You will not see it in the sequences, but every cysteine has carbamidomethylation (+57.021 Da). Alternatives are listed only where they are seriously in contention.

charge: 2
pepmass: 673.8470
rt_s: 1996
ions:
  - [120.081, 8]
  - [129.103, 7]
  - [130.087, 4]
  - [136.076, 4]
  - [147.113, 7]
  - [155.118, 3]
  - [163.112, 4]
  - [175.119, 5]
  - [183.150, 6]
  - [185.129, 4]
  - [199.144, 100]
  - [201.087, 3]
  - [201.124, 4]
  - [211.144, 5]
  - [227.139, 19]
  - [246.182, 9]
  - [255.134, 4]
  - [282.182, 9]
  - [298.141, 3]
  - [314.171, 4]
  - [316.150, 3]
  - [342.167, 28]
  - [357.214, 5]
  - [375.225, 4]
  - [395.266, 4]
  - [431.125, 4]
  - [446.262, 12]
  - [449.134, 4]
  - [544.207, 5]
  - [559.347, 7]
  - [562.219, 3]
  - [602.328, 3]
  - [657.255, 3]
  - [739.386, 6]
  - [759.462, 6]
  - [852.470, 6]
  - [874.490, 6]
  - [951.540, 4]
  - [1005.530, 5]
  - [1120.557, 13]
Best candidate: (+26)-SLDMDSIIAEVK (favoured, 80%); else another sequence or form (outside chance, 20%)
Precursor neutral mass: 1345.679 Da
Assigned peaks:
- y1-H2O, 129.103
- y1-NH3, 130.087
- y1, 147.113
- int IA, 185.129
- a2, 199.144
- int AE, 201.087
- int SI, 201.124
- b2, 227.139
- y2, 246.182
- int DSI-H2O, 298.141
- a3, 314.171
- int DSI, 316.150
- b3, 342.167
- y3-H2O, 357.214
- y3, 375.225
- y4, 446.262
- int DMDS, 449.134
- y5, 559.347
- b6-H2O, 657.255
- y7, 759.462
- y8, 874.490
- y9, 1005.530
- y10, 1120.557

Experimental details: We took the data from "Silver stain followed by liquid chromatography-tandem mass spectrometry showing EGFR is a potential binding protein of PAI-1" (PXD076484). Organism(s): Homo sapiens. Conditions of this sample: strain: Panc-1; material: pancreatic ductal adenocarcinoma cells; treatment: pull-down with bait Flag-PAI-1; extract: anti-Flag immunoprecipitate. Digested with trypsin. Instrument: Q Exactive Plus, HCD.